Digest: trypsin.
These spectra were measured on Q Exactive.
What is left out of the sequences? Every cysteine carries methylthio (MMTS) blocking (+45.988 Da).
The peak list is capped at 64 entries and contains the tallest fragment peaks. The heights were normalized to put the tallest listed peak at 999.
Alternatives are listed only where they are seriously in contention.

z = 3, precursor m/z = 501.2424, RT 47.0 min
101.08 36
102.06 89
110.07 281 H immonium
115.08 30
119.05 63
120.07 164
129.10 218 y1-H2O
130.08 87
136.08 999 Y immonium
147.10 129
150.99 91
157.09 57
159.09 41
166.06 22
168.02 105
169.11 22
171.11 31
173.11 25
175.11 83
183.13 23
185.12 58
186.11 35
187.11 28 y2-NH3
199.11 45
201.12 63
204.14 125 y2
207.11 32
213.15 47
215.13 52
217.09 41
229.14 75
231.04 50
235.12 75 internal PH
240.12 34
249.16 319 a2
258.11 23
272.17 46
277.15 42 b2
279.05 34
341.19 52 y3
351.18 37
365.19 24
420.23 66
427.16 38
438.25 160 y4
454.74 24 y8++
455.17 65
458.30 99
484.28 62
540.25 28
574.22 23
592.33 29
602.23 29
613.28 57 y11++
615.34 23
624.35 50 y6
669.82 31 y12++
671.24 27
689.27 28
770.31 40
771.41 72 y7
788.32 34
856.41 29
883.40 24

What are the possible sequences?
#1 YLDSDHFSVPHGK (confidence 0.99)

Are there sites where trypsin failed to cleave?
No, none.

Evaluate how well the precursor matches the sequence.
Calculated m/z: 501.2405; error: +3.7 ppm.

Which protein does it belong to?
DUF642 domain-containing protein (LOC102598357, M1CU73), residues 241 to 253.

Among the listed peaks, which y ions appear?
y2, y3, y4, y6, y7, y8, y11 and y12.